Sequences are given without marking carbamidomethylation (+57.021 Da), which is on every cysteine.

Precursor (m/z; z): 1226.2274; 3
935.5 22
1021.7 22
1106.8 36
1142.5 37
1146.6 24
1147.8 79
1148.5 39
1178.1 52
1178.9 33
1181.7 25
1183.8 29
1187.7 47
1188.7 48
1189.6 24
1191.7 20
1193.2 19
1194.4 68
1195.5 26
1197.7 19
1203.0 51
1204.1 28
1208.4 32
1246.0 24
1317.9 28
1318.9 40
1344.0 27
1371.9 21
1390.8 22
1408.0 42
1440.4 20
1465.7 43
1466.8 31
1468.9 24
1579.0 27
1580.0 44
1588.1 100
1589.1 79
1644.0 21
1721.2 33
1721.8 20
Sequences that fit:
- VHHEPQLSDKVHNDAQNFDYDHDAFLGAEEAK | high, 90%
Modifications: none | Molecular formula: C160H230N46O55 | Theoretical neutral mass: 3675.6615 Da | Mass error: -0.3 ppm | Bond coverage: 6 of 31 | Protein's organism: Rattus norvegicus
Explained peaks: 935.5 (y(9)), 1187.7 (y(11)), 1465.7 (y(13)), 1317.9 (y(23) 2+), 1588.1 (y(28) 2+), 1721.2 (y(30) 2+), 1147.8 (y(30) 3+), 1106.8 (b(19) 2+), 1246.0 (b(21) 2+), 1371.9 (b(23) 2+), 1579.0 (y(28)-H2O 2+), 1390.8 (b(12)-NH3), 1466.8 (y(13) isotope)

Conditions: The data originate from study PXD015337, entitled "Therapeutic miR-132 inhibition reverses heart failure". The sample derives from Rattus norvegicus. Conditions of this sample: material: neonatal rat cardiomyocytes, membrane protein fraction. The enzyme used for digestion was trypsin. Recorded on Orbitrap Fusion Lumos. Fragment m/z values are accurate only to about 0.5.